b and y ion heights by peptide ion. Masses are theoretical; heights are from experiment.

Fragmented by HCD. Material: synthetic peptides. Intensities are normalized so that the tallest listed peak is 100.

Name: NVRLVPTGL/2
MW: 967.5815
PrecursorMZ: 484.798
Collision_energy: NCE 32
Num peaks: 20
132.1019 23 y1+
189.1234 30 y2+
214.1186 2 b2+
242.1555 1 b4++
290.1711 8 y3+
291.6897 2 b5++
340.2161 3 b6++
370.2197 13 b3+
387.2238 31 y4+
390.7400 1 b7++
419.2507 1 b8++
427.7766 1 y8++
483.3038 24 b4+
486.2922 1 y5+
582.3722 100 b5+
679.4250 1 b6+
755.4774 6 y7+
780.4727 25 b7+
837.4941 22 b8+
854.5458 1 y8+

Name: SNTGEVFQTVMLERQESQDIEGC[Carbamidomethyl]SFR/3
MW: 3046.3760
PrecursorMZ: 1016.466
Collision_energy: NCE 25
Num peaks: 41
175.1190 4 y1+
202.0822 49 b2+
303.1299 25 b3+
322.1874 1 y2+
360.1514 7 b4+
409.2194 3 y3+
489.1940 29 b5+
556.2455 1 y9++
569.2501 2 y4+
588.2624 19 b6+
599.7615 1 y10++
626.2715 16 y5+
735.3308 5 b7+
755.3141 13 y6+
796.8905 1 b14++
806.3626 18 y13++
860.9198 1 b15++
863.3893 3 b8+
868.3982 14 y7+
870.8839 17 y14++
925.4411 1 b16++
927.4260 21 y15++
964.4371 3 b9+
983.4251 6 y8+
992.9462 34 y16++
1042.4805 21 y17++
1063.5055 2 b10+
1090.4999 1 b19++
1093.0043 42 y18++
1111.4836 3 y9+
1147.0419 1 b20++
1157.0336 44 y19++
1194.5459 1 b11+
1198.5157 7 y10+
1230.5677 100 y20++
1280.1019 48 y21++
1327.5583 2 y11+
1344.6233 12 y22++
1373.1340 28 y23++
1423.6578 15 y24++
1455.6169 1 y12+

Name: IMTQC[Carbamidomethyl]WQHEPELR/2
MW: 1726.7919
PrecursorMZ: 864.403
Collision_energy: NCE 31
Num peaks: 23
175.1190 19 y1+
245.1318 23 b2+
288.2030 46 y2+
346.1795 8 b3+
417.2456 2 y3+
474.2381 3 b4+
514.2984 100 y4+
627.7878 13 y9++
634.2687 5 b5+
643.3409 35 y5+
691.8171 6 y10++
742.3410 34 y11++
780.3999 54 y6+
807.8612 15 y12++
908.4584 31 y7+
948.4066 4 b7+
1085.4656 8 b8+
1094.5377 29 y8+
1214.5082 15 b9+
1254.5684 26 y9+
1382.6270 8 y10+
1440.6035 4 b11+
1483.6747 13 y11+

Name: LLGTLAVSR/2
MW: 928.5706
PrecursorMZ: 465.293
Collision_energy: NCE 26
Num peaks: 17
175.1190 1 y1+
227.1754 21 b2+
262.1510 2 y2+
273.1739 1 y5++
284.1969 3 b3+
323.6978 1 y6++
352.2085 1 y7++
361.2194 4 y3+
385.2445 3 b4+
408.7505 1 y8++
432.2565 14 y4+
498.3286 1 b5+
545.3406 12 y5+
569.3657 1 b6+
646.3882 6 y6+
703.4097 100 y7+
816.4938 12 y8+

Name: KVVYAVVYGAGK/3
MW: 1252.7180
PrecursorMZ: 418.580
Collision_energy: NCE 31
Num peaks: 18
147.1128 12 y1+
204.1343 39 y2+
228.1707 2 b2+
248.1317 7 y5++
275.1714 20 y3+
281.1734 1 b5++
297.6659 3 y6++
327.2391 9 b3+
332.1928 73 y4+
490.3024 12 b4+
495.2562 100 y5+
554.3135 1 b11++
561.3395 64 b5+
594.3246 46 y6+
660.4079 50 b6+
693.3930 5 y7+
759.4763 8 b7+
764.4301 1 y8+

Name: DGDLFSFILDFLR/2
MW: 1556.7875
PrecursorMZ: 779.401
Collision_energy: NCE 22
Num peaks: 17
173.0557 2 b2+
175.1190 5 y1+
288.0826 35 b3+
288.2030 3 y2+
401.1667 27 b4+
435.2714 5 y3+
548.2351 29 b5+
550.2984 23 y4+
635.2672 15 b6+
663.3824 38 y5+
776.4665 32 y6+
782.3356 9 b7+
895.4196 15 b8+
923.5349 28 y7+
1008.5037 4 b9+
1010.5670 100 y8+
1157.6354 69 y9+

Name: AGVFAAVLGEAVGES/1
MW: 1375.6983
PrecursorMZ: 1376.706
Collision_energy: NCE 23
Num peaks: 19
375.2027 1 b4+
446.2398 3 b5+
462.2195 1 y5+
517.2769 11 b6+
591.2620 1 y6+
616.3453 40 b7+
648.2835 4 y7+
729.4294 53 b8+
761.3676 22 y8+
786.4509 21 b9+
860.4360 9 y9+
915.4935 60 b10+
931.4731 4 y10+
986.5306 100 b11+
1002.5102 3 y11+
1085.5990 98 b12+
1142.6205 26 b13+
1149.5786 2 y12+
1271.6631 51 b14+

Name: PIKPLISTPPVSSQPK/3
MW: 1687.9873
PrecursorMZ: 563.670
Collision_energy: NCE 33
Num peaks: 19
147.1128 7 y1+
211.1441 17 b2+
244.1656 12 y2+
339.2391 6 b3+
371.7083 16 y7++
420.2347 100 y8++
425.7735 2 b8++
436.2918 2 b4+
546.2882 12 y5+
549.3759 3 b5+
645.3566 10 y6+
662.4600 4 b6+
739.9325 2 y14++
742.4094 49 y7+
749.4920 3 b7+
839.4622 39 y8+
850.5397 8 b8+
940.5098 2 y9+
1027.5419 3 y10+

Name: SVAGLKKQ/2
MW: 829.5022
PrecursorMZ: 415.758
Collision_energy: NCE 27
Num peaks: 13
147.0764 57 y1+
187.1077 41 b2+
258.1448 8 b3+
275.1714 10 y2+
287.1896 3 y5++
322.7081 41 y6++
372.2423 9 y7++
403.2664 6 y3+
516.3504 3 y4+
556.3453 2 b6+
573.3719 24 y5+
644.4090 100 y6+
684.4403 5 b7+

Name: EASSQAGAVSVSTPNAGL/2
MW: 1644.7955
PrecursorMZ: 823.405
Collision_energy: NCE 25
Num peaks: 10
471.2562 100 y5+
503.2096 5 b5+
572.3038 8 y6+
659.3359 23 y7+
702.3053 15 b8+
801.3737 34 b9+
845.4363 37 y9+
888.4058 7 b10+
944.5048 13 y10+
987.4742 14 b11+

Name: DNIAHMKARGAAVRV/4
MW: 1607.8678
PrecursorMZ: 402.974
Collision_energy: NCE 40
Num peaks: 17
118.0863 19 y1+
230.0771 15 b2+
274.1874 9 y2+
353.5466 1 y10+++
364.7299 3 y7++
373.2558 5 y3+
389.2014 9 b11+++
399.2329 58 y11+++
400.2485 22 y8++
422.9119 18 y12+++
444.2929 5 y4+
460.6066 2 y13+++
464.2960 41 y9++
529.8162 100 y10++
572.3515 12 y6+
598.3456 26 y11++
633.8642 14 y12++

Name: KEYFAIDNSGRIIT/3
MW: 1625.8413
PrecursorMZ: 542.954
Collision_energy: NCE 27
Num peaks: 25
120.0655 37 y1+
233.1496 5 y2+
258.1448 5 b2+
320.1605 4 b5++
323.6978 2 y6++
376.7025 2 b6++
380.7192 2 y7++
421.2082 6 b3+
434.2160 2 b7++
494.7747 1 y9++
502.3347 2 y4+
534.7535 7 b9++
559.3562 38 y5+
568.2766 17 b4+
639.3137 100 b5+
641.3148 36 b11++
646.3882 31 y6+
697.8568 56 b12++
752.3978 25 b6+
754.3988 28 b13++
760.4312 27 y7+
867.4247 19 b7+
875.4581 30 y8+
981.4677 4 b8+
988.5422 2 y9+

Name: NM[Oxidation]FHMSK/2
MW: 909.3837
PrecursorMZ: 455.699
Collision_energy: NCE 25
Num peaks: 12
147.1128 23 y1+
234.1448 32 y2+
262.0856 55 b2+
365.1853 32 y3+
398.6777 32 y6++
409.1540 4 b3+
502.2442 34 y4+
546.2130 18 b4+
649.3126 100 y5+
677.2534 16 b5+
764.2855 14 b6+
796.3480 11 y6+

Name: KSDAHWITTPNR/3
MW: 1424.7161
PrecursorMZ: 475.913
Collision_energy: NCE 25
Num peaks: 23
175.1190 8 y1+
193.6110 3 y3++
244.1348 2 y4++
270.1323 3 b5++
331.1612 3 b3+
363.1719 30 b6++
386.2146 21 y3+
419.7140 20 b7++
444.2403 3 y7++
470.2378 93 b8++
487.2623 16 y4+
512.7698 4 y8++
520.7616 4 b9++
539.2573 32 b5+
548.2883 9 y9++
588.3100 100 y5+
605.8018 9 y10++
626.3094 1 b11++
649.3178 56 y11++
701.3940 35 y6+
725.3365 12 b6+
838.4206 2 b7+
887.4734 10 y7+